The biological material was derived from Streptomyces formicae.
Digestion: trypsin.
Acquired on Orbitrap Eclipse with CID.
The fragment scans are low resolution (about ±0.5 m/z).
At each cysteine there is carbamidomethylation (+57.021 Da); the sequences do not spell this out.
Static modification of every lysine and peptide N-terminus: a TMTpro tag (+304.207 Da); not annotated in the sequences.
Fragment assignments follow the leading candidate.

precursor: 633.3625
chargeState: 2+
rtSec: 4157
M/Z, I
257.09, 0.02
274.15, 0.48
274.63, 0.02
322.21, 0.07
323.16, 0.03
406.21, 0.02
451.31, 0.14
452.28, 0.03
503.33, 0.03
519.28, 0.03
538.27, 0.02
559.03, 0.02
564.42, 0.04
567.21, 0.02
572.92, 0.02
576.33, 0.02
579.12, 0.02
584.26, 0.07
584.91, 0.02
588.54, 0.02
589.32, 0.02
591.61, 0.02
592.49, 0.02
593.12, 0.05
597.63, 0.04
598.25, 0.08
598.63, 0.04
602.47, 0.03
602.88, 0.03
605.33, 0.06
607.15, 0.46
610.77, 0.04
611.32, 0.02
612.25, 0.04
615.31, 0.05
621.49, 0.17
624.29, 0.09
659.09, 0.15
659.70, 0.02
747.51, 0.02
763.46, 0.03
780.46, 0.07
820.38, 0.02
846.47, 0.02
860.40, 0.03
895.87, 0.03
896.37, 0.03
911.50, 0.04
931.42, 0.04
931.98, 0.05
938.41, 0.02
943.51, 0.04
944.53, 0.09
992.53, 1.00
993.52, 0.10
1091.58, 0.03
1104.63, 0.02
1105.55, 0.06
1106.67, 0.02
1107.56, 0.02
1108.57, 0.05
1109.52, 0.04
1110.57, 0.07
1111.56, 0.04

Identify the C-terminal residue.
Arginine (R)

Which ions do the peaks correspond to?
274.15 (y2) | 860.40 (y8) | 406.21 (b1) | 519.28 (b2) | 780.46 (b5) | 992.53 (b7) | 1091.58 (b8) | 624.29 (precursor-H2O²⁺) | 993.52 (b7 13C)

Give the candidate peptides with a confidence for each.
- TLGGFPDVR (firm, 99%)

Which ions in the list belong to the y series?
y2 and y8.

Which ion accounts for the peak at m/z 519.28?
The ion b2 gives the peak at m/z 519.28; it corresponds to the first 2 residues (TL), charge 1+.

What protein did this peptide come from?
NADH-dependent dehydrogenase (KY5_0820, A0A291Q2V0), residues 23 to 31.